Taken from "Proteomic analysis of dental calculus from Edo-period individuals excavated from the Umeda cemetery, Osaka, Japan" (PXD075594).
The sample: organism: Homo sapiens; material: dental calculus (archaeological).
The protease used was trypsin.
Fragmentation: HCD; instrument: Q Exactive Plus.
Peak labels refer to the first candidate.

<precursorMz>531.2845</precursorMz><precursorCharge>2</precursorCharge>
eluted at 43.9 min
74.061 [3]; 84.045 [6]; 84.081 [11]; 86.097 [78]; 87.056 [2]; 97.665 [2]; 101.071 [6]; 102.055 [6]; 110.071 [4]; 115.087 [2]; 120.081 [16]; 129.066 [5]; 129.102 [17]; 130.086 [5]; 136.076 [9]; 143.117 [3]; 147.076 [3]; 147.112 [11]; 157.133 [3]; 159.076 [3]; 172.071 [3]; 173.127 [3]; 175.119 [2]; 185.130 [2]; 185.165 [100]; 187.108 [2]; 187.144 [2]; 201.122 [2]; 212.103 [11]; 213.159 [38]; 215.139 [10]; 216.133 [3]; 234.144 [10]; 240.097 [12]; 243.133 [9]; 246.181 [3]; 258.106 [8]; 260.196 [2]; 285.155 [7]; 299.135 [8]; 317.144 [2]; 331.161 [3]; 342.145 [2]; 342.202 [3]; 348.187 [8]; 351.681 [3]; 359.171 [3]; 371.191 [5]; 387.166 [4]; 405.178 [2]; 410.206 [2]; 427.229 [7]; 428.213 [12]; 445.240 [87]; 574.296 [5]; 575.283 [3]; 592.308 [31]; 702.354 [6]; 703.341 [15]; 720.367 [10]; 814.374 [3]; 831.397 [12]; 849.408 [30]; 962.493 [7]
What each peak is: y1 +K (147.112); y2 +S (234.144); y3 +N (348.187); y4 +P (445.240); y5 +F (592.308); y6 +Q (720.367); y7 +E (849.408); y8 +L (962.493); b2 +VL (213.159); b3 +E (342.202); y1-18 (129.102); y1-17 (130.086); y2-18 (216.133); y3-17 (331.161); y4-18 (427.229); y4-17 (428.213); y5-18 (574.296); y5-17 (575.283); y6-18 (702.354); y6-17 (703.341); y6-18^2 (351.681); y7-18 (831.397); a2 (185.165); int(PN) (212.103); int(LE-28) (215.139); int(EQ-18) (240.097); int(LE) (243.133); int(EQ) (258.106); int(PNS) (299.135); int(FPN) (359.171); int(LEQ) (371.191); int(EQF-18) (387.166); int(EQF) (405.178); imm(E-18) (84.045); imm(K-17) (84.081); imm(L/I) (86.097); imm(N) (87.056); imm(Q) (101.071); imm(E) (102.055); imm(F) (120.081)
Ranked matches:
* VLEQFPNSK	confident
Formula: C48H76N12O15; Calculated monoisotopic mass: 1060.5553 Da; Share of listed intensity explained: 90%; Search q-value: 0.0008; Observed mass: 1060.554 Da